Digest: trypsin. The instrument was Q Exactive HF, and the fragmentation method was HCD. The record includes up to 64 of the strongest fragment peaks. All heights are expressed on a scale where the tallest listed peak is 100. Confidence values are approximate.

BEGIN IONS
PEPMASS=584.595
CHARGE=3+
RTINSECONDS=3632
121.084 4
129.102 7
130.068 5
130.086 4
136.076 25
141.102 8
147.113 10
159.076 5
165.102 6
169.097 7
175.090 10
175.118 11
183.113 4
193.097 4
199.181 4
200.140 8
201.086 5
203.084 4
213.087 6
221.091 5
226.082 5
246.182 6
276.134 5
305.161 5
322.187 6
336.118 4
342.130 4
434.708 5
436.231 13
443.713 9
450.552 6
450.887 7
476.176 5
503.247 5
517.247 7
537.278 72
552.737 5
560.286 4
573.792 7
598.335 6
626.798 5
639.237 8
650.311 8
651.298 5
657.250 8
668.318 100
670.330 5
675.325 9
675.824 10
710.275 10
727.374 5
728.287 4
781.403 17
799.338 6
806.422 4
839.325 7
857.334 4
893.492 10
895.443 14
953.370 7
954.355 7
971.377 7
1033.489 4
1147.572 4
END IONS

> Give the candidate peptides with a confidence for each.
- YGTGYDAENIMTNFR - secure

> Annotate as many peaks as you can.
ion	m/z
immonium Y	136.076
internal GT	159.076
y1+	175.118
a2+	193.097
internal AE	201.086
b2-H2O+	203.084
b2+	221.091
y2-NH3+	305.161
y2+	322.187
internal GYD	336.118
y3+	436.231
y4+	537.278
b6-H2O+	639.237
y5-H2O+	650.311
y5-NH3+	651.298
b6+	657.250
y5+	668.318
b7-H2O+	710.275
b7+	728.287
y6+	781.403
b8-H2O+	839.325
b8+	857.334
y7+	895.443
b9-H2O+	953.370
b9-NH3+	954.355
b9+	971.377

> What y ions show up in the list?
y1, y2, y3, y4, y5, y6 and y7.